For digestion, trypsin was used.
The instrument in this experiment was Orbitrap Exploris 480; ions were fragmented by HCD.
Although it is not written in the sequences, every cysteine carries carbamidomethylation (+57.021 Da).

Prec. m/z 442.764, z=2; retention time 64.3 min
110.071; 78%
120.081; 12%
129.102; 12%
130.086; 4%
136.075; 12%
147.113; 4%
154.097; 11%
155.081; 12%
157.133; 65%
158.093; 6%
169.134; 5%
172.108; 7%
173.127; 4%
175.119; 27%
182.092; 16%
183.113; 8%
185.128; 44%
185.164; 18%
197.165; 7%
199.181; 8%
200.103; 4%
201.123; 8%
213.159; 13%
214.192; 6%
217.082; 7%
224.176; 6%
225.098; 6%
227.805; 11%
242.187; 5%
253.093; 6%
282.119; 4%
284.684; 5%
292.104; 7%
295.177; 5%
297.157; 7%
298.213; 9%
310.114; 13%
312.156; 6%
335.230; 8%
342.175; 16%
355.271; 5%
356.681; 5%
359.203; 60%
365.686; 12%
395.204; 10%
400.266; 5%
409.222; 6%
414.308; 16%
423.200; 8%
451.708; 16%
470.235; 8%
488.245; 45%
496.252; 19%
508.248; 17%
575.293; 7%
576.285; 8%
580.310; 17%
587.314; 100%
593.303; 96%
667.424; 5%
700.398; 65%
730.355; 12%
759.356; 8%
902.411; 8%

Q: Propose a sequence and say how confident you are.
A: {"ALIVEPSR": "confident, 99%"}

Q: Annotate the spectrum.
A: [(175.119, "y(1)"), (359.203, "y(3)"), (488.245, "y(4)"), (587.314, "y(5)"), (700.398, "y(6)"), (185.128, "b(2)"), (298.213, "b(3)"), (158.093, "y(1)-NH3"), (342.175, "y(3)-NH3"), (470.235, "y(4)-H2O"), (157.133, "a(2)"), (185.164, "IV-CO internal"), (213.159, "IV internal")]

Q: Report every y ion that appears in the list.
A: y1, y3, y4, y5 and y6.